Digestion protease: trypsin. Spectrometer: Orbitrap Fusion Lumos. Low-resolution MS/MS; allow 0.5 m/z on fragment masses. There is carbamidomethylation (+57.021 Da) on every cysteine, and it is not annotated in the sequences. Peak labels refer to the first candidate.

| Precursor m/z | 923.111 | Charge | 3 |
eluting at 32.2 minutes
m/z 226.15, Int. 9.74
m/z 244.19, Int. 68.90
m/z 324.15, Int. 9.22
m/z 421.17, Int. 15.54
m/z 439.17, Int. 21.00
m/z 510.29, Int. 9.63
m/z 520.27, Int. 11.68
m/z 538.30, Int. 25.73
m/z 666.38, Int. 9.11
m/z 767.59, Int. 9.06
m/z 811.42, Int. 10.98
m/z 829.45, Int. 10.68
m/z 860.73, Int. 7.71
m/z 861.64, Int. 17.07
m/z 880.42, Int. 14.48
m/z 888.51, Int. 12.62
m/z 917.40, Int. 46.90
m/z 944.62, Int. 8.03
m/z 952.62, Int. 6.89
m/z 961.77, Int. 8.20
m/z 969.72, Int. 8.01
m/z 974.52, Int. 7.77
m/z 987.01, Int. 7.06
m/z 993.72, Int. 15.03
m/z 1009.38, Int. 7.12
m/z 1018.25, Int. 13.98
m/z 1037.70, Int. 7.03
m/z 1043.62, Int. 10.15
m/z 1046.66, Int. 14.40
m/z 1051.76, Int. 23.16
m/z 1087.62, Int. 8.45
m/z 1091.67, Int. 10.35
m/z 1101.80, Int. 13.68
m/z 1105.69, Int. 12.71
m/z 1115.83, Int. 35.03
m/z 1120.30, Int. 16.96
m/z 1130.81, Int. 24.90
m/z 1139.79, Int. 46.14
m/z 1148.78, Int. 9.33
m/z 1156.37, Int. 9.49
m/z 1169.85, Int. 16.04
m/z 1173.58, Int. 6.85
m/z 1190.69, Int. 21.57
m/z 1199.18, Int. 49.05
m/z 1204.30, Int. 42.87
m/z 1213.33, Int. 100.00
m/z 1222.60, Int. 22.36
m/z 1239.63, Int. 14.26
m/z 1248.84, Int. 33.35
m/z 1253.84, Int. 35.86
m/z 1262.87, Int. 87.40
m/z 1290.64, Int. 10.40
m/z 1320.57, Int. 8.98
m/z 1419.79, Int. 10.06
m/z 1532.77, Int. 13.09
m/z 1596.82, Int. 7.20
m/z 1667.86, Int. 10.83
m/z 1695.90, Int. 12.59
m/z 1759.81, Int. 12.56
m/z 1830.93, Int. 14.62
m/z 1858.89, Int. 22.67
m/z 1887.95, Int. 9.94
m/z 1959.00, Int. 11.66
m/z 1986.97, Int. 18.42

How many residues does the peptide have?
It contains 24 residues.

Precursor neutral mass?
(m/z − 1.00728) × 3 = 2766.311 Da.

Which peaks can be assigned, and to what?
y(2)-H2O 226.15, y(2) 244.19, b(3) 324.15, b(4)-H2O 421.17, b(4) 439.17, a(5) 510.29, b(5)-H2O 520.27, b(5) 538.30, b(6) 666.38, y(14)^2 767.59, b(7)-H2O 811.42, b(7) 829.45, parent-H2O^3 917.40, b(16)-H2O^2 952.62, b(16)^2 or y(17)-NH3^2 961.77, b(8)-H2O 974.52, b(17)^2 1018.25, b(18)-H2O^2 1037.70, b(18)^2 1046.66, y(18)^2 1051.76, b(9)-H2O 1087.62, b(9) 1105.69, y(19)^2 1115.83, b(20)-H2O^2 1130.81, b(20)^2 1139.79, b(21)-H2O^2 1204.30, b(21)^2 1213.33, y(21)^2 1222.60, b(22)-H2O^2 1253.84, b(22)^2 1262.87

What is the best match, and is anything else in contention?
1. EGHDVKYYIEAESDREIGEGFVPK	confident